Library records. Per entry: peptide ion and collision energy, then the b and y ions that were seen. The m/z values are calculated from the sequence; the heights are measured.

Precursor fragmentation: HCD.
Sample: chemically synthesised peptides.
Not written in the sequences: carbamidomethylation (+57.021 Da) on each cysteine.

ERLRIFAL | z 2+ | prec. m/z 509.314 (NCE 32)
132.102 33 y1
203.139 30 y2
278.172 22 b4^2
286.151 8 b2
334.714 4 b5^2
350.207 4 y3
408.248 13 b6^2
443.767 29 b7^2
444.793 100 y7^2
555.336 2 b4
619.393 7 y5
732.477 25 y6

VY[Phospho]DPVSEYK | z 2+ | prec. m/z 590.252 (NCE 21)
147.113 11 y1
310.176 41 y2
343.105 92 b2
439.219 6 y3
458.132 89 b3
526.251 38 y4
555.185 6 b4
625.319 6 y5
654.253 28 b5
722.372 90 y6
741.286 4 b6
837.399 100 y7
870.328 18 b7
1033.391 9 b8
1080.429 47 y8

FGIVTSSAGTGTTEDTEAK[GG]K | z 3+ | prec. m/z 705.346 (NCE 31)
147.113 33 y1
205.097 50 b2
318.181 100 b3
389.251 60 y2
417.250 24 b4
460.288 44 y3
518.251 12 y8^2
589.330 34 y4
597.286 10 y10^2
676.320 22 y12^2
690.378 48 y5
711.839 19 y13^2
755.355 22 y14^2
798.871 22 y15^2
805.405 62 y6
849.395 52 y16^2
898.929 32 y17^2
934.448 43 y7
983.982 14 y19^2
1035.495 53 y8
1136.543 30 y9
1193.564 48 y10
1351.634 23 y12